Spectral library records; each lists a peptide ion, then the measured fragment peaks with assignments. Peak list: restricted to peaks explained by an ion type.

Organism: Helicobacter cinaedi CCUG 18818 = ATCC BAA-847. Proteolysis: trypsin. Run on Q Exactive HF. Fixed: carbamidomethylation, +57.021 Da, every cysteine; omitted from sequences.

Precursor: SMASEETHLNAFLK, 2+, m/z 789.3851
m=102.055 i=9 imm(E)
m=110.072 i=25 imm(H)
m=120.081 i=33 imm(F)
m=129.102 i=82 y1-H2O
m=130.086 i=39 y1-NH3
m=147.113 i=63 y1
m=159.077 i=9 internal-AS
m=191.085 i=100 a2
m=217.082 i=13 internal-SE
m=219.080 i=80 b2
m=223.157 i=8 internal-HL-CO
m=251.152 i=15 internal-HL
m=260.197 i=49 y2
m=290.118 i=29 b3
m=333.157 i=12 internal-NAF
m=407.267 i=12 y3
m=478.306 i=16 y4
m=592.343 i=28 y5
m=601.314 i=20 y10^2
m=644.823 i=19 y11^2
m=671.355 i=9 y12-H2O^2
m=680.354 i=23 y12^2
m=705.429 i=30 y6
m=842.487 i=33 y7
m=873.358 i=12 b8
m=943.531 i=30 y8
m=986.422 i=16 b9
m=1054.577 i=9 y9-H2O
m=1072.588 i=27 y9
m=1171.508 i=24 b11
m=1201.622 i=21 y10
m=1288.647 i=37 y11
m=1318.589 i=14 b12
m=1359.702 i=31 y12
Estimated confidence: 99%

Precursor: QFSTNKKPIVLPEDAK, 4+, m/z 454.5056
m=101.071 i=3 a1
m=120.081 i=25 imm(F)
m=129.102 i=39 y1-H2O
m=130.086 i=12 y1-NH3
m=147.113 i=18 y1
m=183.149 i=28 internal-PI-CO
m=199.107 i=11 internal-PE-CO
m=200.139 i=4 y2-H2O
m=201.123 i=3 y2-NH3
m=207.113 i=3 internal-FS-CO
m=211.144 i=13 internal-PI
m=218.150 i=38 y2
m=227.102 i=11 internal-PE
m=235.108 i=3 internal-FS
m=248.139 i=13 a2
m=258.122 i=7 b2-H2O
m=259.107 i=7 b2-NH3
m=276.135 i=5 b2
m=280.139 i=24 y5^2
m=310.212 i=6 internal-PIV
m=315.166 i=2 y3-H2O
m=333.177 i=22 y3
m=342.130 i=45 internal-PED
m=345.158 i=3 b3-H2O
m=346.138 i=4 b3-NH3
m=413.165 i=16 internal-PEDA
m=438.309 i=4 internal-KPIV
m=444.209 i=7 y4-H2O
m=462.218 i=14 y4
m=513.792 i=7 b9-H2O^2
m=514.289 i=9 b9-NH3^2
m=541.255 i=5 y5-H2O
m=559.271 i=100 y5
m=563.325 i=13 b10-H2O^2
m=672.357 i=8 y6
m=688.333 i=4 b6-H2O
m=706.353 i=3 b6
m=816.444 i=7 b7-H2O
Estimated confidence: 99%

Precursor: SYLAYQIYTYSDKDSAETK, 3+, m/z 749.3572
m=101.072 i=8 imm(Q)
m=129.102 i=15 y1-H2O
m=130.086 i=5 y1-NH3
m=136.076 i=44 imm(Y)
m=147.113 i=8 y1
m=157.134 i=6 internal-LA-CO
m=185.129 i=4 internal-LA
m=207.113 i=7 internal-AY-CO
m=214.155 i=9 internal-QI-CO
m=223.108 i=100 a2
m=235.109 i=5 internal-AY
m=242.150 i=6 internal-QI
m=248.160 i=12 y2
m=249.160 i=6 internal-YL-CO
m=251.103 i=49 b2
m=277.153 i=3 internal-YL
m=292.129 i=25 internal-YQ
m=348.193 i=4 internal-YLA
m=363.166 i=20 internal-AYQ
m=364.187 i=15 b3
m=405.212 i=4 internal-YQI
m=435.223 i=3 b4
m=448.241 i=3 y4
m=476.252 i=8 internal-LAYQ
m=535.273 i=8 y5
m=572.267 i=2 y10^2
m=622.783 i=4 y11^2
m=632.293 i=3 y6-H2O
m=650.302 i=5 y6
m=704.317 i=7 y12^2
m=760.860 i=9 y13^2
m=778.398 i=8 y7
m=815.876 i=4 y14-H2O^2
m=816.383 i=6 y14-NH3^2
m=824.883 i=5 y14^2
m=893.424 i=6 y8
m=906.412 i=4 y15^2
m=941.935 i=4 y16^2
m=942.432 i=5 y16^2 M+1
m=980.453 i=11 y9
m=1002.487 i=3 b8
m=1143.517 i=14 y10
m=1226.554 i=3 y11-H2O
m=1244.563 i=17 y11
m=1389.621 i=3 y12-H2O
m=1390.598 i=3 y12-NH3
m=1407.626 i=20 y12
m=1520.718 i=7 y13
Estimated confidence: 99%

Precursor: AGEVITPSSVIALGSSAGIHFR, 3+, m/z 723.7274
m=101.071 i=4 a2
m=102.055 i=15 imm(E)
m=120.081 i=5 imm(F)
m=129.066 i=28 b2
m=157.097 i=3 internal-PS-CO
m=171.113 i=3 internal-LG
m=175.119 i=7 y1
m=185.092 i=6 internal-PS
m=185.128 i=3 internal-IA
m=185.164 i=7 internal-VI-CO
m=187.071 i=15 internal-GE
m=187.144 i=4 internal-IT-CO
m=197.129 i=2 internal-IT-H2O
m=199.107 i=4 internal-TP
m=201.124 i=6 internal-EV-CO
m=213.159 i=7 internal-VI
m=215.138 i=8 internal-IT
m=229.118 i=13 internal-EV
m=230.113 i=8 a3
m=254.113 i=13 internal-PSS-H2O
m=258.108 i=79 b3
m=268.128 i=2 internal-GEV-H2O
m=272.124 i=9 internal-PSS
m=286.139 i=15 internal-GEV
m=314.207 i=3 internal-VIT
m=322.187 i=7 y2
m=329.182 i=23 a4
m=357.176 i=31 b4
m=371.191 i=24 internal-PSSV
m=373.172 i=3 internal-TPSS
m=442.265 i=6 a5
m=459.246 i=15 y3
m=470.263 i=5 b5
m=484.277 i=13 internal-PSSVI
m=553.297 i=5 b6-H2O
m=555.313 i=14 internal-PSSVIA
m=571.306 i=4 b6
m=572.330 i=4 y4
m=629.350 i=12 y5
m=700.386 i=10 y6
m=787.419 i=15 y7
m=790.929 i=2 y16-H2O^2
m=799.935 i=18 y16^2
m=850.461 i=8 y17^2
m=874.453 i=22 y8
m=913.469 i=4 y9-H2O
m=923.482 i=3 b10-H2O
m=931.473 i=100 y9
m=1044.558 i=49 y10
m=1098.569 i=4 y11-NH3
m=1115.595 i=66 y11
m=1228.679 i=45 y12
m=1327.735 i=6 y13
m=1414.790 i=5 y14
Estimated confidence: 99%